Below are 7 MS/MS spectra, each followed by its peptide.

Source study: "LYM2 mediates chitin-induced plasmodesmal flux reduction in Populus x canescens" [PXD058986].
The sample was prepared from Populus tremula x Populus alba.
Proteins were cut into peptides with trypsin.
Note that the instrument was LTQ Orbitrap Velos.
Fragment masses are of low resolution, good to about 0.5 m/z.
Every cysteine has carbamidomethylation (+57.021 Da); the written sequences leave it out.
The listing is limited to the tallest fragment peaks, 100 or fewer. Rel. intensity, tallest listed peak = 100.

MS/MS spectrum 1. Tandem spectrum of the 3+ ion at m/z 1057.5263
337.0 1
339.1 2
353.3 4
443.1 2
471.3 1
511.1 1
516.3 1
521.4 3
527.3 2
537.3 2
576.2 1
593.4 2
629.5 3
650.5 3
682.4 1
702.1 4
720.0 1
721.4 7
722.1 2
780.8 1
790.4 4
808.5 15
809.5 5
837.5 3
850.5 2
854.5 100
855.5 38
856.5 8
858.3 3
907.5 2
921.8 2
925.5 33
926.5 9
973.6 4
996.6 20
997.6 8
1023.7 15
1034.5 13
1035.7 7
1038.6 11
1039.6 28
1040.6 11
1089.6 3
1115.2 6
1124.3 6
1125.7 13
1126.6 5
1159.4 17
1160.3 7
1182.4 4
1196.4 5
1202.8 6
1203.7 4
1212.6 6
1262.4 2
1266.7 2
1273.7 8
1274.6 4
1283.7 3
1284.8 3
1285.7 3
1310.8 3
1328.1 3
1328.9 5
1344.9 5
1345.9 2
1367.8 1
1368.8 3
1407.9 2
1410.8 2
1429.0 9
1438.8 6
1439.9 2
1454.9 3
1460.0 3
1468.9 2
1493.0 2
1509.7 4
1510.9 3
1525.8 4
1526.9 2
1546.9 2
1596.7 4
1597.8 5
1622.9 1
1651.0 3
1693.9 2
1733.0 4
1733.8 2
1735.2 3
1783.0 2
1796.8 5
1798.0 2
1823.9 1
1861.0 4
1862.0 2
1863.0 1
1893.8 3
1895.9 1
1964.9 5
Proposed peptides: {"ALPAPAEASPEPAAADSSVQNAEAAPQINSAPK": "99%"}
Fragment ions: 353.3 (b4), 516.3 (y5), 521.4 (b6), 629.5 (y6), 650.5 (b7), 790.4 (b9-H2O), 808.5 (b9), 809.5 (b9 13C), 837.5 (y8-NH3), 854.5 (y8), 855.5 (y8 13C), 925.5 (y9), 926.5 (y9 13C), 996.6 (y10), 997.6 (y10 13C), 1023.7 (b22 2+), 1034.5 (b11), 1035.7 (b11 13C), 1125.7 (y11), 1126.6 (y11 13C), 1159.4 (b25 2+), 1202.8 (b13), 1203.7 (b13 13C), 1273.7 (b14), 1274.6 (b14 13C), 1310.8 (y13), 1429.0 (b30 2+), 1438.8 (y14), 1439.9 (y14 13C), 1546.9 (b17), 1733.0 (b19), 1733.8 (b19 13C), 1861.0 (b20), 1862.0 (b20 13C)

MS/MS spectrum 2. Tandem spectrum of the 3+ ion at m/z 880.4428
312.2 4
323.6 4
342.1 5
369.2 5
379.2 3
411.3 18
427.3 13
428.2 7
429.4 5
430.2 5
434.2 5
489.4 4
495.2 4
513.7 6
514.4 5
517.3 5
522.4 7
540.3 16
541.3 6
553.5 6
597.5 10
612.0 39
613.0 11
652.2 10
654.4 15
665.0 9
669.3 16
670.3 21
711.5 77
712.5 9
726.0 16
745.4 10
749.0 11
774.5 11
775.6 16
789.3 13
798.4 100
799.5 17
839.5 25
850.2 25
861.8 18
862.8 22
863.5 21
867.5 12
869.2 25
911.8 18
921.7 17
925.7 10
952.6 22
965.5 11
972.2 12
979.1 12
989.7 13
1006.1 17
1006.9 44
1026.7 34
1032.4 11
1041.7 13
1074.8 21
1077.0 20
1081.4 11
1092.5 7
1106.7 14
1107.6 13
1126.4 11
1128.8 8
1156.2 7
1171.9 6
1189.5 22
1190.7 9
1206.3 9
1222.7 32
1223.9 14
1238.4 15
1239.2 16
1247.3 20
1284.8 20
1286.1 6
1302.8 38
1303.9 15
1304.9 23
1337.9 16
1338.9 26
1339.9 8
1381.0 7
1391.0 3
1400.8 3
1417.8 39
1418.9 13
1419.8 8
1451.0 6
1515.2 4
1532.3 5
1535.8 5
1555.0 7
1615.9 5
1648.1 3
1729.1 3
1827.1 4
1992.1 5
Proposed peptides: {"DLTVEAGSGLM[Oxidation]VLDPVDISGGYTSVK": "99%"}
Fragment ions: 312.2 (b3-H2O), 411.3 (b4-H2O), 434.2 (y4), 540.3 (b5-H2O), 541.3 (b5-H2O 13C), 597.5 (y5), 612.0 (y12 2+), 652.2 (b13 2+), 654.4 (y6), 669.3 (y13 2+), 711.5 (y7), 712.5 (y7 13C), 726.0 (y14 2+), 745.4 (a8), 749.0 (b15-H2O 2+), 775.6 (y15 2+), 798.4 (y8), 799.5 (y8 13C), 911.8 (y9), 921.7 (b18 2+), 1006.1 (y20 2+), 1026.7 (y10), 1041.7 (y21 2+), 1189.5 (b12), 1190.7 (b12 13C), 1206.3 (y24 2+), 1222.7 (y12), 1223.9 (y12 13C), 1238.4 (b25-H2O 2+), 1247.3 (b25 2+), 1284.8 (b13-H2O), 1302.8 (b13), 1303.9 (b13 13C), 1337.9 (y13), 1417.8 (b14), 1418.9 (b14 13C), 1451.0 (y14), 1729.1 (b17)

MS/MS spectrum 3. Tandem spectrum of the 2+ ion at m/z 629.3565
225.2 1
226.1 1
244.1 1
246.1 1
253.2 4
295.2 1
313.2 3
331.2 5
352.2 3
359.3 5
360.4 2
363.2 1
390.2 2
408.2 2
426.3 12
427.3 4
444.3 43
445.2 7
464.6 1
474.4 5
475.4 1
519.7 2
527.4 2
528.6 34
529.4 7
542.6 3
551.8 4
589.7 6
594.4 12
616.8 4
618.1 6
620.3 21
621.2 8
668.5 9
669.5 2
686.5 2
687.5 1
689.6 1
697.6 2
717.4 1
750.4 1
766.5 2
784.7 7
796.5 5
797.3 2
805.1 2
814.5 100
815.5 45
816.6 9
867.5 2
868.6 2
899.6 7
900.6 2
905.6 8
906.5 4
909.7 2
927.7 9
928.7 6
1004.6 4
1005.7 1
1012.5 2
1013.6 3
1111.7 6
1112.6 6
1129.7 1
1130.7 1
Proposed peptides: {"SDKIPKDDIVK": "99%"}
Fragment ions: 313.2 (b3-H2O), 331.2 (b3), 359.3 (y3), 426.3 (b4-H2O), 444.3 (b4), 445.2 (b4 13C), 474.4 (y4), 475.4 (y4 13C), 528.6 (y9 2+), 620.3 (p-H2O 2+), 784.7 (b7), 796.5 (y7-H2O), 797.3 (y7-H2O 13C), 814.5 (y7), 815.5 (y7 13C), 899.6 (b8), 900.6 (b8 13C), 909.7 (y8-H2O), 927.7 (y8), 928.7 (y8 13C), 1012.5 (b9), 1111.7 (b10)

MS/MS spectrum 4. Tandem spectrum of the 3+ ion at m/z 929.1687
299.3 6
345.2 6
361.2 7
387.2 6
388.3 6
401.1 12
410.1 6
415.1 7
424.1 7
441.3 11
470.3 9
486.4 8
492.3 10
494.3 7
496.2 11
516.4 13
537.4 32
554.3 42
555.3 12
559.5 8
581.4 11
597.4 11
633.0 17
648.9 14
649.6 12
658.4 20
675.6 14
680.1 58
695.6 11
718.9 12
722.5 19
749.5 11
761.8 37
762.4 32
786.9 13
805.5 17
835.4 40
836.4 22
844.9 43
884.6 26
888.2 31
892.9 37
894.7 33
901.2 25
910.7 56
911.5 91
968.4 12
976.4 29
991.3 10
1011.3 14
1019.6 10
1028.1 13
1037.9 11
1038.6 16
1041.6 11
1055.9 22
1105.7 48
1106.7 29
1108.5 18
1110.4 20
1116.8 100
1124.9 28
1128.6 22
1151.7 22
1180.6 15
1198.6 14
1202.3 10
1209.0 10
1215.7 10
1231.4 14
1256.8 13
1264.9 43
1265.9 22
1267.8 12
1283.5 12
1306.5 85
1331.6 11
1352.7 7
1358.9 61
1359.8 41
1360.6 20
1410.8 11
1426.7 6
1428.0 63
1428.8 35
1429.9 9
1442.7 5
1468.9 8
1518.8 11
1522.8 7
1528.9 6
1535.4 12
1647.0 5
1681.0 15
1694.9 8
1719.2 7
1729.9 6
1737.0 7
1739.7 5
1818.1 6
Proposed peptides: {"ALAANIPAITTGGIYPGVSNVM[Oxidation]AAELVR": "99%"}
Fragment ions: 299.3 (a4), 441.3 (b5), 516.4 (y4), 633.0 (b14 2+), 658.4 (y6), 680.1 (y13 2+), 722.5 (b8), 761.8 (y14 2+), 805.5 (y7), 884.6 (b19 2+), 976.4 (y19 2+), 991.3 (b21 2+), 1019.6 (b11-H2O), 1037.9 (b11), 1055.9 (b22-H2O 2+), 1105.7 (y10), 1106.7 (y10 13C), 1116.8 (y22 2+), 1151.7 (b13), 1256.8 (b26 2+ or y25-H2O 2+), 1264.9 (b14), 1306.5 (b27 2+), 1358.9 (y13), 1359.8 (y13 13C), 1428.0 (b15), 1428.8 (b15 13C), 1681.0 (b18)

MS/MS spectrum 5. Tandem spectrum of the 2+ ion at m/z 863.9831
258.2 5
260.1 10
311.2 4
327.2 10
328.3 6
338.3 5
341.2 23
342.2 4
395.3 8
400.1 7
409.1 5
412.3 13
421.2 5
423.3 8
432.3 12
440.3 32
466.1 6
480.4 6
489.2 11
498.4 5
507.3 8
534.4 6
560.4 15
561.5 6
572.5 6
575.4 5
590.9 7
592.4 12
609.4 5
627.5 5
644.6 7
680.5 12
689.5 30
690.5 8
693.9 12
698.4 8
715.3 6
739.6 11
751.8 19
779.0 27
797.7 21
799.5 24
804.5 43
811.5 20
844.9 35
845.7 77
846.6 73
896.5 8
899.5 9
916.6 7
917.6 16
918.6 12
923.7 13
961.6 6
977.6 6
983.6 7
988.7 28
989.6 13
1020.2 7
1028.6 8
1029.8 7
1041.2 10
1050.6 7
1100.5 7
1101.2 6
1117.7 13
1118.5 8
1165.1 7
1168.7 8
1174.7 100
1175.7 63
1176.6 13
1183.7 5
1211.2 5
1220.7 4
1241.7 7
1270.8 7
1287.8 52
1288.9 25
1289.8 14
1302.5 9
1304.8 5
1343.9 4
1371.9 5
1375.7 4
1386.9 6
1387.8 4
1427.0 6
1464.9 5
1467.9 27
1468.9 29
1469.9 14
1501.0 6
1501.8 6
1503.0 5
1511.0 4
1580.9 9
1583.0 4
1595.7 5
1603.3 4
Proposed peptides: {"IINVIGEAIDEKGDLK": "99%"}
Fragment ions: 341.2 (b3), 423.3 (b4-NH3), 432.3 (y4), 440.3 (b4), 560.4 (y5), 561.5 (y5 13C), 592.4 (b6-H2O), 644.6 (y12 2+), 689.5 (y6), 690.5 (y6 13C), 693.9 (y13 2+), 739.6 (b7), 804.5 (y7), 917.6 (y8), 923.7 (b9), 988.7 (y9), 989.6 (y9 13C), 1117.7 (y10), 1118.5 (y10 13C), 1174.7 (y11), 1175.7 (y11 13C), 1270.8 (y12-NH3), 1287.8 (y12), 1288.9 (y12 13C), 1386.9 (y13), 1387.8 (y13 13C), 1467.9 (b14), 1468.9 (b14 13C), 1501.0 (y14), 1501.8 (y14 13C), 1580.9 (b15)

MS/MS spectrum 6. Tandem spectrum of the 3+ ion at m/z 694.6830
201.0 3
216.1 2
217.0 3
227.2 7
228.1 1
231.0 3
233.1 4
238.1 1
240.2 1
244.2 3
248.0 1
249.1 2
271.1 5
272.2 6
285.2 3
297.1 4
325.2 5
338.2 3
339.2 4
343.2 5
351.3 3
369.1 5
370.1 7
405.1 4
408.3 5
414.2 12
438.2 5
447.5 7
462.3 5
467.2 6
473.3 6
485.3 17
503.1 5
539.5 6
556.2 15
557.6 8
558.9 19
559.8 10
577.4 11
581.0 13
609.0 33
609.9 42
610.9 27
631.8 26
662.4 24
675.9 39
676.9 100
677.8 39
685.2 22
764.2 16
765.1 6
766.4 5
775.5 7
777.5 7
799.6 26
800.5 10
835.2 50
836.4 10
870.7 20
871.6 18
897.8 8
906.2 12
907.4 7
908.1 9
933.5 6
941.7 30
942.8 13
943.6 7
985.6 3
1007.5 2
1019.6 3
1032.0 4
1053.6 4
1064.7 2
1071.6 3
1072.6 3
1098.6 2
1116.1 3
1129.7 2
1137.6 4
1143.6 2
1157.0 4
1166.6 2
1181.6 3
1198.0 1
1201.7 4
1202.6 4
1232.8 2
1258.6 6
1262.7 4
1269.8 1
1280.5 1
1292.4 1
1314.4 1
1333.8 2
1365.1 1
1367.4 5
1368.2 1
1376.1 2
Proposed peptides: {"AEAAAAADGQPLIGEETDKPK": "90%"}
Fragment ions: 201.0 (b2), 227.2 (y2-NH3), 272.2 (b3), 325.2 (b4-H2O), 343.2 (b4), 414.2 (b5), 467.2 (b6-H2O), 485.3 (b6), 556.2 (b7), 581.0 (y17 3+ or b13-H2O 2+), 609.9 (b14-H2O 2+), 764.2 (y14 2+), 799.6 (y15 2+), 835.2 (y16 2+), 870.7 (y17 2+), 906.2 (y18 2+), 941.7 (y19 2+), 1129.7 (y10)

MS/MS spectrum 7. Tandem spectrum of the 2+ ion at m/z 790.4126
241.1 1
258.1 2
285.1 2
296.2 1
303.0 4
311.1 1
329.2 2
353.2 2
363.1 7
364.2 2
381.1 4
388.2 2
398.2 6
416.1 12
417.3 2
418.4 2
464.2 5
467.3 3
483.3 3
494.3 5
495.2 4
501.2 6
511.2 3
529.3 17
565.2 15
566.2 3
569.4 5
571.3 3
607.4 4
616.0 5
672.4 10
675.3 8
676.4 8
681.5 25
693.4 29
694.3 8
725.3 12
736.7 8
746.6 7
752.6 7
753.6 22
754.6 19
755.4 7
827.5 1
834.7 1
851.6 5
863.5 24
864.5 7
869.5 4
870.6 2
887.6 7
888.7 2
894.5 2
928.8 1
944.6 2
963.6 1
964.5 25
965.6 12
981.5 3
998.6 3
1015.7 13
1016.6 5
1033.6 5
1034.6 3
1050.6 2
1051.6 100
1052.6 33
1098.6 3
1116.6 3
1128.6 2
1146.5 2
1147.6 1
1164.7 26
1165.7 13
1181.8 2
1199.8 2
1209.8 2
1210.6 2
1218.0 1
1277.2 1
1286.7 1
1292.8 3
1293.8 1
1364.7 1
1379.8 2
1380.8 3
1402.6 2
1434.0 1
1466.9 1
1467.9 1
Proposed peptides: {"ISSQISTAVQTTSEK": "99%"}
Fragment ions: 258.1 (y2-H2O), 363.1 (y3), 364.2 (y3 13C), 398.2 (b4-H2O), 416.1 (b4), 417.3 (b4 13C), 464.2 (y4), 501.2 (a5), 511.2 (b5-H2O), 529.3 (b5), 565.2 (y5), 566.2 (y5 13C), 675.3 (y6-H2O), 681.5 (y13-H2O 2+), 693.4 (y6), 694.3 (y6 13C), 863.5 (y8), 864.5 (y8 13C), 869.5 (b9-H2O), 887.6 (b9), 888.7 (b9 13C), 964.5 (y9), 965.6 (y9 13C), 998.6 (b10-NH3), 1015.7 (b10), 1016.6 (b10 13C), 1033.6 (y10-H2O), 1051.6 (y10), 1052.6 (y10 13C), 1098.6 (b11-H2O), 1116.6 (b11), 1164.7 (y11), 1165.7 (y11 13C), 1292.8 (y12), 1293.8 (y12 13C)